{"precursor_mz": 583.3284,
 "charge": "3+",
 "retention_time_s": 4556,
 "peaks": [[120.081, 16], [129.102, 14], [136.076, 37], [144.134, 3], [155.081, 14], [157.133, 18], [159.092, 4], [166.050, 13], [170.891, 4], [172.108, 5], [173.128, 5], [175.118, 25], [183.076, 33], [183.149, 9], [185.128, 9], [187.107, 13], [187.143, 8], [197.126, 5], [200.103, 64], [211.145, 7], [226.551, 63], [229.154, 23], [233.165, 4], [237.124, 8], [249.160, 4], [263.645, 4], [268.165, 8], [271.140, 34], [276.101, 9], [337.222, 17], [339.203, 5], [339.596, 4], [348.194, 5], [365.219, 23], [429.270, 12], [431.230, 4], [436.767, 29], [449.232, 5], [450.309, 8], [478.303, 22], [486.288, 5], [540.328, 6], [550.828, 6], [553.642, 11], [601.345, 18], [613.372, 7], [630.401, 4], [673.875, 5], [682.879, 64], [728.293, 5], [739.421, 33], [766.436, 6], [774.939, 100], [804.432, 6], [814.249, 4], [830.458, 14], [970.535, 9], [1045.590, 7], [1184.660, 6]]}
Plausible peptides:
1. AQAIYTIDELSVLRR (confidence 99%)
Modifications: none; Precursor mass error: +0.3 ppm; Intensity explained: 59%; Bond coverage: 8 of 14; Protein: 4Fe-4S dicluster domain-containing protein (CBS1_09600, A0ABX5QU33); Residues: 523-537; Measured neutral mass: 1746.963 Da; Stretches of unproven order: A1-Q2, I7-D8, E9-L10, S11-R14
Interpreted peaks:
136.08 → immonium Y
157.13 → internal AI-CO
172.11 → a2
175.12 → y1
183.08 → b2-NH3
185.13 → internal AI
187.11 → internal SV
200.10 → b2
271.14 → b3
348.19 → internal AIY
436.77 → y7 2+
550.83 → y9 2+
601.35 → y10 2+
613.37 → y5-NH3
630.40 → y5
673.88 → y11-H2O 2+
682.88 → y11 2+
739.42 → y12 2+
774.94 → y13 2+
830.46 → y14-NH3 2+
970.54 → y8-NH3
1184.66 → y10-NH3

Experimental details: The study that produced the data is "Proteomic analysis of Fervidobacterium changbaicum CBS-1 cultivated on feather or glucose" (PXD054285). The sample originates from Fervidobacterium changbaicum. Recorded for this sample: strain: CBS-1; genome: CP026721. Proteolytic enzyme: trypsin. Spectra were acquired on Orbitrap Exploris 480.